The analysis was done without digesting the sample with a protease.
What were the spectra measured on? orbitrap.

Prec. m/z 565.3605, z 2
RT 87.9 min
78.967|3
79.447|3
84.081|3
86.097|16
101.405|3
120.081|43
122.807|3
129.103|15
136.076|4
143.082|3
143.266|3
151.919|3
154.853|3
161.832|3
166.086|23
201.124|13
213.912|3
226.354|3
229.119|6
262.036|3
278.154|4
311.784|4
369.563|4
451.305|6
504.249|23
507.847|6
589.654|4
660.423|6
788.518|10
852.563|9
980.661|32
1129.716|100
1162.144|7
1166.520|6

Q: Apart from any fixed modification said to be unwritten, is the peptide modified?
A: Nope.

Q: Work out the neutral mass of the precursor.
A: 1128.706 Da, the result of (m/z minus 1.00728) times 2.

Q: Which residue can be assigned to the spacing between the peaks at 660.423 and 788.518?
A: The distance between the peaks is 128.095, which fits the residue mass of lysine (K), 128.095.

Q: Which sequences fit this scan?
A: DLLKRILKM
ID confidence: very strong

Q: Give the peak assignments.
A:
84.081: K-NH3 immonium
86.097: L/I immonium
201.124: a2
229.119: b2
278.154: y2
451.305: y7²⁺
507.847: y8²⁺
660.423: y5
788.518: y6
852.563: b7
980.661: b8
1129.716: precursor

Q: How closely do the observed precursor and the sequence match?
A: Referenced to the computed m/z of 565.3599, the error is +1.0 ppm.

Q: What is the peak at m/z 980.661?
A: m/z 980.661, ion b8, the first 8 residues (DLLKRILK), charge 1+.